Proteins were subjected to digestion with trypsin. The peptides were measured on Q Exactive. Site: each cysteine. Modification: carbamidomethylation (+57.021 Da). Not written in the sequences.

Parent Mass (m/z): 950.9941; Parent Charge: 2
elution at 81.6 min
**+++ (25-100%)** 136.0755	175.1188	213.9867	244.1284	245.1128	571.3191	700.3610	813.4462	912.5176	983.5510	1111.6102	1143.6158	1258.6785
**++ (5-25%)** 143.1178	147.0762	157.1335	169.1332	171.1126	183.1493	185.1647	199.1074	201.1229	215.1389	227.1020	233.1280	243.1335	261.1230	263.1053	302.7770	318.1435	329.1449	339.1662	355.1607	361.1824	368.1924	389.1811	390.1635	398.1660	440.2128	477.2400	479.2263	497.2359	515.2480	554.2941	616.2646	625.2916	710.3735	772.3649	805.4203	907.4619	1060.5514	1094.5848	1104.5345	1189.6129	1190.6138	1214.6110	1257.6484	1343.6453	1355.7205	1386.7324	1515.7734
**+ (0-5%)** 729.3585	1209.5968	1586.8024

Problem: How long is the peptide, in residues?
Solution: 18 residues.

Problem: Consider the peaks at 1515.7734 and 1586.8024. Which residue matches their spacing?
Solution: The spacing of 71.0290 matches alanine (A), whose residue mass is 71.0371.

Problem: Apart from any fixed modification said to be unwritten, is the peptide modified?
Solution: None to report.

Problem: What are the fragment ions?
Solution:
  175.12 y1
  361.18 y3
  571.32 y5
  700.36 y6
  813.45 y7
  912.52 y8
  983.55 y9
  1111.61 y10
  1258.68 y11
  1386.73 y12
  1515.77 y13
  1586.80 y14
  171.11 b2
  515.25 b6
  554.29 y5-NH3
  1094.58 y10-NH3
  368.19 b5-H2O
  497.24 b6-H2O
  625.29 b7-H2O
  772.36 b8-H2O
  143.12 a2
  199.11 EP-CO internal
  215.14 LE-CO internal
  227.10 EP internal
  243.13 LE internal
  329.14 AEQ internal

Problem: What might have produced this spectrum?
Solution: GLGSAEQFQAVLEPLADR
Assignment confidence: 0.99

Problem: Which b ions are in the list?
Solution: b2 and b6.

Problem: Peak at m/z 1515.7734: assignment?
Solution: It is y13 at m/z 1515.7734: the last 13 residues (EQFQAVLEPLADR), charge 1+.